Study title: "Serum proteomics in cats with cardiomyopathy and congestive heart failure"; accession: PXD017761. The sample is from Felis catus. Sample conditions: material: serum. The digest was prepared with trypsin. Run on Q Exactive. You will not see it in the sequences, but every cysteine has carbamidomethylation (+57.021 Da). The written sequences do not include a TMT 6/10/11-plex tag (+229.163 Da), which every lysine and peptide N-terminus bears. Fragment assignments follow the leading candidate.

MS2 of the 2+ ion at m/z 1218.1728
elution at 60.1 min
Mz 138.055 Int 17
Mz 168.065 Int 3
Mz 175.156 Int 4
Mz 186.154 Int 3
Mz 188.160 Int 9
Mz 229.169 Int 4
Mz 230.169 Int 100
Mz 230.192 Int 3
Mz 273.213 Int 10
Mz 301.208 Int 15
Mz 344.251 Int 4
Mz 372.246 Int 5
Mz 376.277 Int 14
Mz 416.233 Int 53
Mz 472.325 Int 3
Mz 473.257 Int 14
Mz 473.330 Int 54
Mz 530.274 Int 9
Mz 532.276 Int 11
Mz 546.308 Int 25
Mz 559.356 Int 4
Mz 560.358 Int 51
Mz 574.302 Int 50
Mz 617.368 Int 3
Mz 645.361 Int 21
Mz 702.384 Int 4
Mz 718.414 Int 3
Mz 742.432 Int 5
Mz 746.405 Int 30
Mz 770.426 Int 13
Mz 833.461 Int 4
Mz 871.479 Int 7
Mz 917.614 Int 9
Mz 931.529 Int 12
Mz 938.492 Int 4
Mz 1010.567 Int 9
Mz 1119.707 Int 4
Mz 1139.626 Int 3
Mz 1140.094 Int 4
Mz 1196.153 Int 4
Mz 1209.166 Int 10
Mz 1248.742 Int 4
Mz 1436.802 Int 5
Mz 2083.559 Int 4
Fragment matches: y1 +K 376.277, y3 +PS 560.358, y4 +K 917.614, y6 +TT 1119.707, y7 +E 1248.742, y9 +GM 1436.802, y11 2+ +TQ 833.461, y13 2+ +PV 931.529, y15 2+ +GT 1010.567, b1 +A 301.208, b2 +D 416.233, b3 +G 473.257, b4 +T 574.302, b6 +PV 770.426, b7 +T 871.479, b14 2+ 938.492, a1 273.213, a4 546.308, a6 742.432, parent-H2O 2+ 1209.166, intact tag 230.169
First choice: ADGTPVTQGMETTKPSK
How sure: 0.99
Theoretical neutral mass: 2434.3346 Da | Precursor mass error: -1.5 ppm | Explained intensity: 67% | Backbone bonds with an ion: 12 of 16 | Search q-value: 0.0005 | Source protein: IgG lambda chain constant region (A0A291NH81) | Species: Felis catus | Observed mass: 2434.331 Da